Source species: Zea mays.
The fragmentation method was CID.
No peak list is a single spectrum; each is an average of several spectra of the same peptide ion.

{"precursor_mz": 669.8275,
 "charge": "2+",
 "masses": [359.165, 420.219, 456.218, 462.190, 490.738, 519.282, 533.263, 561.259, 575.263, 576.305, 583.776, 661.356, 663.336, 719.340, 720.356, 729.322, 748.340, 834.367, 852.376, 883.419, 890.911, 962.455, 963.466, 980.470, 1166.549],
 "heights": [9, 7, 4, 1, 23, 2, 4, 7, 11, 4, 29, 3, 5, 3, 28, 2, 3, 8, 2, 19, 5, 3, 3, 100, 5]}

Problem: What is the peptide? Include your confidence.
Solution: TAWPYGSGVWSK
ID confidence: very strong

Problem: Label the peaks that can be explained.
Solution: 980.470 [y(9)], 583.776 [y(10)++], 720.356 [y(7)], 490.738 [y(9)++], 883.419 [y(8)], 575.263 [y(10)-NH3++], 359.165 [b(3)], 420.219 [y(3)], 561.259 [int(PYGSGV)], 1166.549 [y(10)], 663.336 [y(6)], 456.218 [b(4)], 576.305 [y(5)], 963.466 [y(9)-H2O isotope], 962.455 [y(9)-H2O], 519.282 [y(4)], 462.190 [int(PYGSG)]

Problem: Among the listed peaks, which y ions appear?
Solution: y3, y4, y5, y6, y7, y8, y9 and y10.

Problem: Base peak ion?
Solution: m/z 980.470: y(9), the last 9 residues (PYGSGVWSK), charge 1+.

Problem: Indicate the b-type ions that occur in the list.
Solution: b3 and b4.

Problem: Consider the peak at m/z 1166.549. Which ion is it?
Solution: The ion observed at m/z 1166.549 is y(10). It represents the last 10 residues (WPYGSGVWSK), charge 1+.